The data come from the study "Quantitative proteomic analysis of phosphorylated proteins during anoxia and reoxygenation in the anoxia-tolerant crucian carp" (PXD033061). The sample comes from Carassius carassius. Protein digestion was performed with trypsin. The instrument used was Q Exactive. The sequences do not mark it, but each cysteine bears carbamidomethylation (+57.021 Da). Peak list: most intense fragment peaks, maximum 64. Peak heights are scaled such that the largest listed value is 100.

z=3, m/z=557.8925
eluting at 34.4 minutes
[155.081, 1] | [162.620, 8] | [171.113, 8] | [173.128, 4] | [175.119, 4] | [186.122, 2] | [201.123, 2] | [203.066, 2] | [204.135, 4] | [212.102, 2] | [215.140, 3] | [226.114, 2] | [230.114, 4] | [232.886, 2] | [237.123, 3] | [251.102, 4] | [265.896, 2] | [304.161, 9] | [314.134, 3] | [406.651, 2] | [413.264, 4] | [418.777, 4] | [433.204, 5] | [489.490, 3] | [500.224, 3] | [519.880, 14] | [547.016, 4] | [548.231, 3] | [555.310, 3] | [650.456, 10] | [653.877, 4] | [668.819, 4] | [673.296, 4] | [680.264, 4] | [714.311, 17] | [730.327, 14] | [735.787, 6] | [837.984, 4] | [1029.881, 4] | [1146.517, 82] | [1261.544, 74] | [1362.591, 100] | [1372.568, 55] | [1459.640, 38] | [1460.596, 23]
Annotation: 155.081 int. GP, 175.119 y1, 212.102 b3, 304.161 y2, 314.134 int. PTD, 433.204 y3, 500.224 y8-H3PO4 2+, 519.880 y12 3+, 548.231 y4, 680.264 y10 2+, 730.327 y12-H3PO4 2+, 1146.517 y9-H3PO4, 1261.544 y10-H3PO4, 1362.591 y11-H3PO4, 1459.640 y12-H3PO4
Suggested sequence: GGPTDFREPS(+79.97)DEER (99%)
Calculated mass: 1670.6574 Da
Precursor mass error: -1.0 ppm
Cleavages seen: 7 of 13
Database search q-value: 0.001
Protein match: Eukaryotic translation initiation factor 4H (LOC113061403, A0A6P6LP25)
Protein positions: 207-220
Observed mass: 1670.656 Da